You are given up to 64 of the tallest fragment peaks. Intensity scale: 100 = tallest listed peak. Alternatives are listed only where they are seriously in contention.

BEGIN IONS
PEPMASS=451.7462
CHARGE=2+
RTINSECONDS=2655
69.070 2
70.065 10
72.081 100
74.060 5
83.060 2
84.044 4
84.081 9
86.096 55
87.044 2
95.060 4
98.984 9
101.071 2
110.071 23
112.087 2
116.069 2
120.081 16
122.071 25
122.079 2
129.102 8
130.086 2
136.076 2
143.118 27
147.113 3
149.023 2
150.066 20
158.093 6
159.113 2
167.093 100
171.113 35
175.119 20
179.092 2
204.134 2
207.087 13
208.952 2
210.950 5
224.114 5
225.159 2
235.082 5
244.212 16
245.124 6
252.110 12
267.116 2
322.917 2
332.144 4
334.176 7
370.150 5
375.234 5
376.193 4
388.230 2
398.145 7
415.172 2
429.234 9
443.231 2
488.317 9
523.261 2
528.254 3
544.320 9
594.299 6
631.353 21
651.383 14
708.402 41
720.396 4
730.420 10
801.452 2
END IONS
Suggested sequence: (+57.02)-HGYILSR
Assignment confidence: tentative, 50%
Next best: H(+57.02)GYILSR (tentative, 40%)
Localization is not certain.
Protein: Fumarate reductase flavoprotein subunit (frdA, O06913)
Precursor neutral mass: 901.478 Da
Fragment ions (best match): y1 +R at 175.119 | y3 +LS at 375.234 | y4 +I at 488.317 | y5 +Y at 651.383 | y6 +G at 708.402 | b2 +(+57.02)-HG at 252.110 | b3 +Y at 415.172 | b4 +I at 528.254 | y1-NH3 at 158.093 | y2-NH3 at 245.124 | a1 at 167.093 | a2 at 224.114 | precursor-NH3++ at 443.231 | int GYI at 334.176 | imm. L/I at 86.096 | imm. H at 110.071 | imm. R-NH3 at 112.087 | imm. Y at 136.076

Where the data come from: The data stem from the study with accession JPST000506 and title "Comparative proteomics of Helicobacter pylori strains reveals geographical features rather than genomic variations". Sample details: organism: Helicobacter pylori. The protease used was trypsin.